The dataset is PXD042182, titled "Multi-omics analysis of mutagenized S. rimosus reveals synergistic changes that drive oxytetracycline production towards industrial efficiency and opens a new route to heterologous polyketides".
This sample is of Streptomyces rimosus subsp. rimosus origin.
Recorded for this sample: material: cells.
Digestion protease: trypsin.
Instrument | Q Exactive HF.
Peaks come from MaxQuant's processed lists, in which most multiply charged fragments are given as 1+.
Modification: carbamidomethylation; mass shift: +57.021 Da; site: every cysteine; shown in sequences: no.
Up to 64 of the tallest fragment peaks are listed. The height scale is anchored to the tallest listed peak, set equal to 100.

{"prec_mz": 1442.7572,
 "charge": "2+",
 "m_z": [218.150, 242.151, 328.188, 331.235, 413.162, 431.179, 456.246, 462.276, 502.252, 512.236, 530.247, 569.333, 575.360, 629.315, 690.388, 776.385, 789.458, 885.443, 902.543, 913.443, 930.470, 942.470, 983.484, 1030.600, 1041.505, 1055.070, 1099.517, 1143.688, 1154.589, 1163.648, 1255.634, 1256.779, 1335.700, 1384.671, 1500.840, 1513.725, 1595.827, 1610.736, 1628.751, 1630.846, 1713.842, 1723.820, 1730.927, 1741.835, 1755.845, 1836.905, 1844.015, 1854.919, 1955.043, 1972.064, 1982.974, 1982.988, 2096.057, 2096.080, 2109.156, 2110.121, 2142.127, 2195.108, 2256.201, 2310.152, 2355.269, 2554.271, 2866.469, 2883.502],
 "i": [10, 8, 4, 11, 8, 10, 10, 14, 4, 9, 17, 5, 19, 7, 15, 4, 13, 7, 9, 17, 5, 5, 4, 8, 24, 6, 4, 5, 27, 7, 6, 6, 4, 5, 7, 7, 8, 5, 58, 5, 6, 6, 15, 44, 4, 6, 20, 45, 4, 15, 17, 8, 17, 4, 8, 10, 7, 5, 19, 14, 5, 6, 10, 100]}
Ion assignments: {"y2": 218.150, "internal QL": 242.151, "internal IVD": 328.188, "y3": 331.235, "b4": 431.179, "internal QIVD": 456.246, "y4": 462.276, "a5": 502.252, "b5-H2O": 512.236, "b5": 530.247, "y5": 575.360, "b6": 629.315, "y6": 690.388, "b7": 776.385, "y7": 789.458, "a8": 885.443, "y8": 902.543, "b8": 913.443, "b17-NH3 2+": 983.484, "y9": 1030.600, "b9": 1041.505, "y18 2+": 1055.070, "y10": 1143.688, "b10": 1154.589, "b11": 1255.634, "y11": 1256.779, "y23 2+": 1335.700, "b12": 1384.671, "y13": 1500.840, "b13": 1513.725, "b14-H2O": 1610.736, "b14": 1628.751, "a15": 1713.842, "b15-H2O": 1723.820, "y15": 1730.927, "b15": 1741.835, "b16-H2O": 1836.905, "y16": 1844.015, "b16": 1854.919, "y17-NH3": 1955.043, "y17": 1972.064, "b17": 1982.974, "b18": 2096.057, "y19": 2256.201, "b20": 2310.152, "y20": 2355.269, "b22": 2554.271}
Candidate peptides:
- VDDTVVFHQLTEEDIIQIVDLMIAK (confidence 99%)
Mods: none; Calculated monoisotopic mass: 2883.4940 Da; Matched intensity: 75%; Bond coverage: 21 of 24; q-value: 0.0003; Protein: ATP-dependent Clp protease ATP-binding subunit ClpC1 (clpC4, A0ABY3Z1N9); Neutral mass: 2883.500 Da